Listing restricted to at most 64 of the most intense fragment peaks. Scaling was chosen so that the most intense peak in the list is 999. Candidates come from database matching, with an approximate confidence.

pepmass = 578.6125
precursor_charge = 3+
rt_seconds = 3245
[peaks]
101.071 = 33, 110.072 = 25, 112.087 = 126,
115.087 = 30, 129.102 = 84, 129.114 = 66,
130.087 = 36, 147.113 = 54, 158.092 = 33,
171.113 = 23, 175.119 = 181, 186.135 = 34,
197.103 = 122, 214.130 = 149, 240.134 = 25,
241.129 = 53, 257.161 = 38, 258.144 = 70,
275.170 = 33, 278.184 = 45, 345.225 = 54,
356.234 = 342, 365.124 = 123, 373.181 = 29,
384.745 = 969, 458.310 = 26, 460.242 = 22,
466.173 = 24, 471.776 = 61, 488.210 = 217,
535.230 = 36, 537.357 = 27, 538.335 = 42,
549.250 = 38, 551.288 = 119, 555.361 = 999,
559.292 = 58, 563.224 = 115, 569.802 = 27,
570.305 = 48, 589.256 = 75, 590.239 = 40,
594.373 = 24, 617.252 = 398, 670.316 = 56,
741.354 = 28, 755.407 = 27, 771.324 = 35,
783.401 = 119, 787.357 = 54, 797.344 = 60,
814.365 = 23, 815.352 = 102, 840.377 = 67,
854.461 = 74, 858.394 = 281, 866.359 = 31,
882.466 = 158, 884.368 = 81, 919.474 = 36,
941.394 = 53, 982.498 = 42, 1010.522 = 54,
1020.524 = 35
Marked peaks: 112.087 -> imm(R-NH3); 129.114 -> imm(R); 158.092 -> y1-NH3; 171.113 -> int. LG; 175.119 -> y1; 186.135 -> int. GR-CO; 214.130 -> int. GR; 241.129 -> b2-NH3; 278.184 -> y5++; 345.225 -> y3; 356.234 -> y6++; 365.124 -> int. C(+47.98)GR; 373.181 -> b3; 384.745 -> y7++; 458.310 -> y4; 460.242 -> y8++; 466.173 -> int. TC(+47.98)GR; 488.210 -> b4; 538.335 -> y5-NH3; 555.361 -> y5; 559.292 -> y10++; 563.224 -> int. PTC(+47.98)GR; 589.256 -> a5; 590.239 -> b10++; 617.252 -> b5; 787.357 -> a7; 797.344 -> b7-H2O; 815.352 -> b7; 919.474 -> y8; 1020.524 -> y9
Peptide call: TRDDEPTC(+47.98)GRPLGIR, probability 90%
Modifications: trioxidation on C8
Elemental formula: C68H116N24O27S
Calculated mass: 1732.8162 Da
Precursor error: -0.3 ppm
Intensity explained: 69%
Backbone bonds with an ion: 11 of 14
Species: Mus musculus
Precursor neutral mass: 1732.816 Da
Stretches of unproven order: T1-D3, G13-I14

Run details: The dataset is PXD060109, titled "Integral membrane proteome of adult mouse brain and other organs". Taxonomy: Mus musculus. The sample: genotype: wild type; material: kidney; extract: integral membrane fraction (carbonate-extracted); time: adult. Protein digestion was performed with trypsin.